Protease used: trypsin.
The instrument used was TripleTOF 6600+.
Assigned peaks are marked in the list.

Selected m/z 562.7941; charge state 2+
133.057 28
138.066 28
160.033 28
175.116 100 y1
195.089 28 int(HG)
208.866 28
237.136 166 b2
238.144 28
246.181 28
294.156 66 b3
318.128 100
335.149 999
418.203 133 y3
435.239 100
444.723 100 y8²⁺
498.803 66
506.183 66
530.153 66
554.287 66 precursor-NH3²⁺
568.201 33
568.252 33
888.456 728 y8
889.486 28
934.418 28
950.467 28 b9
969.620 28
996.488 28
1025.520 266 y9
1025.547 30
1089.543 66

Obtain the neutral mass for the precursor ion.
Result 1123.574 Da; calc: (m/z − 1.00728) × 2.

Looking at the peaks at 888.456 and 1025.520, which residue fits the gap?
They sit 137.064 apart, and that matches histidine (H) (residue mass 137.059).

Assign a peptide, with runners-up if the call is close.
VHGGLKDQDR (confidence 99%)

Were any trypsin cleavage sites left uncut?
Yes, 1: after K6.

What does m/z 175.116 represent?
Peak m/z 175.116 -> y1: the last residue (R), charge 1+.

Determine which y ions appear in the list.
y1, y3, y8 and y9.